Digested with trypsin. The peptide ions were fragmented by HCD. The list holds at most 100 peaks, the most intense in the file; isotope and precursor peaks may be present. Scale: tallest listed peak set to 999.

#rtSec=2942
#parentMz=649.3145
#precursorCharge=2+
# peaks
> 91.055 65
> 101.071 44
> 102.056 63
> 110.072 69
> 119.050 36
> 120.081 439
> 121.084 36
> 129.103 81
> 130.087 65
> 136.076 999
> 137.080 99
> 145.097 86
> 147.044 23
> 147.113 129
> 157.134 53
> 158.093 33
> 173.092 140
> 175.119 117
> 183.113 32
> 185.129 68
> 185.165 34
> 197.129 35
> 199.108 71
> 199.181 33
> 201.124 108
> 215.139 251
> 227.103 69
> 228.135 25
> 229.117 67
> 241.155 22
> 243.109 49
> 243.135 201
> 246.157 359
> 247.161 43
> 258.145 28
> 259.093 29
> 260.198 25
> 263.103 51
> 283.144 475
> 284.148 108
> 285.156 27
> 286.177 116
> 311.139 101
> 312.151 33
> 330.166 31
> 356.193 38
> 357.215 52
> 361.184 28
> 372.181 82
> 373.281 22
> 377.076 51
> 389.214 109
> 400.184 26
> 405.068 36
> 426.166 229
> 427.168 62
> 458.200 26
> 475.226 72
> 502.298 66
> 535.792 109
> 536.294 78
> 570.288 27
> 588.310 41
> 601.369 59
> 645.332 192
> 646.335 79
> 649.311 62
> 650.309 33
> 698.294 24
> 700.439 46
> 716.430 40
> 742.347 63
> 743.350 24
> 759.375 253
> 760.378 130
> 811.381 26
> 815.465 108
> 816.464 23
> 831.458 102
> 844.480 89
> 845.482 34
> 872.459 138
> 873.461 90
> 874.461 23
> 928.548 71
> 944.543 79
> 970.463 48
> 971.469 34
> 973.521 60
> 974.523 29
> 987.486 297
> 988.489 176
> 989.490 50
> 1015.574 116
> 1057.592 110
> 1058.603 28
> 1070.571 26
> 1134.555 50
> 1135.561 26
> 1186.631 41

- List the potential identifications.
  YFDLNGLNDAR 99%

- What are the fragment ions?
  175.119  y1
246.157  y2
361.184  y3
475.226  y4
588.310  y5
645.332  y6
759.375  y7
872.459  y8
987.486  y9
1134.555  y10
311.139  b2
426.166  b3
158.093  y1-NH3
458.200  y4-NH3
742.347  y7-NH3
970.463  y9-NH3
283.144  a2
649.311  precursor^2+
201.124  int DL-CO
228.135  int LN
229.117  int DL
263.103  int FD
285.156  int LNG
400.184  int DLNG
120.081  imm F
136.076  imm Y
121.084  imm F M+1
137.080  imm Y M+1
247.161  y2 M+1
284.148  a2 M+1
427.168  b3 M+1
646.335  y6 M+1
743.350  y7-NH3 M+1
760.378  y7 M+1
873.461  y8 M+1
874.461  y8 M+2
971.469  y9-NH3 M+1
988.489  y9 M+1
989.490  y9 M+2
1135.561  y10 M+1

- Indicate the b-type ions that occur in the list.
  b2 and b3.